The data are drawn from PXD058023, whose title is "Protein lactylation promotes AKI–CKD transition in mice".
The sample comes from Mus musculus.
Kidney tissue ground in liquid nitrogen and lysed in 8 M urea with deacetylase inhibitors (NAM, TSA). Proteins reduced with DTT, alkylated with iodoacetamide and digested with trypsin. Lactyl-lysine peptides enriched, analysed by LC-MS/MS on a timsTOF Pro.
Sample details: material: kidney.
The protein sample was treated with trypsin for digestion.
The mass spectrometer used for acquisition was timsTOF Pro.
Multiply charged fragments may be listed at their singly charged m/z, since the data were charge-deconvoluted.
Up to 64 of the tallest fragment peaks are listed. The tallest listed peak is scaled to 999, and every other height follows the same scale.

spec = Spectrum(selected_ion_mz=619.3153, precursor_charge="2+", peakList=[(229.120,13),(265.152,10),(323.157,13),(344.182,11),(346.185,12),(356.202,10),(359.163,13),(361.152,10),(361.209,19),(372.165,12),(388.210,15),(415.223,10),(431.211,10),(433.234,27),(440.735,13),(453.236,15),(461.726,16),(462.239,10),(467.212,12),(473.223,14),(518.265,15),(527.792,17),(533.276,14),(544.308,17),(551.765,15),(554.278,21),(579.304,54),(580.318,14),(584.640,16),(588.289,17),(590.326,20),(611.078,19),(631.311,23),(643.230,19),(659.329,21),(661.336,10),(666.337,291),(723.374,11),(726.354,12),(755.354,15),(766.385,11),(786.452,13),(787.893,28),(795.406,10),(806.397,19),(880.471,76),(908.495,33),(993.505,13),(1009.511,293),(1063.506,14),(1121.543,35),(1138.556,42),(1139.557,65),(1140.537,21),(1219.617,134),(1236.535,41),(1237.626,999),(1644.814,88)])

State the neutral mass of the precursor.
1236.616 Da, from (m/z − 1.00728) × 2.

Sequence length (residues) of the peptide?
9 amino acid residues.

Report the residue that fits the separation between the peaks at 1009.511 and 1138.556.
The gap amounts to 129.045; the matching residue is glutamate (E) at residue mass 129.043.

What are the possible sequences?
VEEK(+86.04)SFAWR (confidence 90%)

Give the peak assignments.
b2 229.120 | y6++ 440.735 | int(EEK(+86.04)) 473.223 | b4-H2O 554.278 | y4 579.304 | b5 659.329 | y5 666.337 | b6 806.397 | y6 880.471 | y7 1009.511 | b8 1063.506 | y8-NH3 1121.543 | y8 1138.556 | precursor 1237.626

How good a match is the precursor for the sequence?
Theoretical m/z = 619.3142, thus error = +1.7 ppm.

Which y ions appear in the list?
y4, y5, y6, y7 and y8.